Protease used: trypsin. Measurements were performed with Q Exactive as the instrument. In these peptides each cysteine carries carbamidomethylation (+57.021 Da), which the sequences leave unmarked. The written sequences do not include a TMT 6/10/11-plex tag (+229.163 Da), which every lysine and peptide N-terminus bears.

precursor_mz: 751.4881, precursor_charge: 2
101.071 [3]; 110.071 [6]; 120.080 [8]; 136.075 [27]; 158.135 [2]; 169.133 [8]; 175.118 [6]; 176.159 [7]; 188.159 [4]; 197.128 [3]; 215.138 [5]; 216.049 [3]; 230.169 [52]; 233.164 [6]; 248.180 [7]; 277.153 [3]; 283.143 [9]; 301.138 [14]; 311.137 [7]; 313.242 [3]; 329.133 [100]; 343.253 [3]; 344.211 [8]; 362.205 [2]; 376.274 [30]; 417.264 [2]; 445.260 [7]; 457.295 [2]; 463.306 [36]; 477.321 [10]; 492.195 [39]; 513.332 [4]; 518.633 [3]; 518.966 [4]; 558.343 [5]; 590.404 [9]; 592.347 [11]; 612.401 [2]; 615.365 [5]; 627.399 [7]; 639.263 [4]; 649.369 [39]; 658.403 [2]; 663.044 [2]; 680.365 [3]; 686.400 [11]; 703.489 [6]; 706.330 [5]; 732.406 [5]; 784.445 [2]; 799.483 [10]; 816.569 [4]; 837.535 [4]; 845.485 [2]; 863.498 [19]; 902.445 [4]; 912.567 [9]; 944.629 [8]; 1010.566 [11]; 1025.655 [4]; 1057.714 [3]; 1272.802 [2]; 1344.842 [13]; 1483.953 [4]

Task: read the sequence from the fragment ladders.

The precursor sits at m/z 751.4881 with charge 2+, so the neutral mass is 1500.962 Da.

The y series goes from the C-terminus, and its starting value is water plus a proton (19.018):
y1 376.274: +357.256 = K(+229.16)
y2 477.321: +101.047 = T
y3 590.404: +113.083 = L/I
y4 703.489: +113.085 = L/I
y5 816.569: +113.080 = L/I
y 944.629: +128.060 = a gap consistent with Q, or A + G
y 1057.714: +113.085 = L/I
Last y ion to whole peptide (MH+): 444.25 = a gap consistent with N + T, or Q + S, after taking off the terminal +229.16

Beginning at a proton (1.007), read the b ions from the N-terminus:
b1 344.211: +343.204 = N with the terminal +229.16
b2 445.260: +101.049 = T
b3 558.343: +113.083 = L/I
b4 615.365: +57.022 = G
b5 686.400: +71.035 = A
b6 799.483: +113.083 = L/I
b7 912.567: +113.084 = L/I
b8 1025.655: +113.088 = L/I
What is left from the last b ion to MH+ less water: 458.30 = a gap consistent with K(+229.16) + T

Match = NTLGALLITK, mass (calc.) = 1500.965 Da. Telling L from I takes more than these masses.

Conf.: 0.99
Ions assigned:
* 376.274 = y1
* 477.321 = y2
* 590.404 = y3
* 703.489 = y4
* 816.569 = y5
* 944.629 = y7
* 1057.714 = y8
* 344.211 = b1
* 445.260 = b2
* 558.343 = b3
* 615.365 = b4
* 686.400 = b5
* 799.483 = b6
* 912.567 = b7
* 1025.655 = b8
* 417.264 = a2
* 658.403 = a5
* 230.169 = intact tag